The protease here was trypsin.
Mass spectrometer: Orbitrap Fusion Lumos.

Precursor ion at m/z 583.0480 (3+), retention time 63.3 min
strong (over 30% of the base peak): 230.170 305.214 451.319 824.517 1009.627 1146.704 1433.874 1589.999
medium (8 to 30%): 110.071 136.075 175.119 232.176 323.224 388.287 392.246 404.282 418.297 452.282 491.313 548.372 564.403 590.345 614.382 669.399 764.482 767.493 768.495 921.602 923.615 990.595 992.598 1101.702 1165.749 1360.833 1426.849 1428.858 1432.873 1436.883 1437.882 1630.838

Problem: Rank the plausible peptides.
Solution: [TMTpro]-SVK[TMTpro]PIYK[TMTpro] (confidence 98%)

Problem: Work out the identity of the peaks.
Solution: imm(Y) at 136.075, cleaved tag at 305.214, b1 at 392.246, y1 at 451.319, b2 at 491.313, y2 at 614.382, y4 at 824.517, b3 at 923.615

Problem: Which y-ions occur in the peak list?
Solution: y1, y2 and y4.

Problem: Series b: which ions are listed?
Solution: b1, b2 and b3.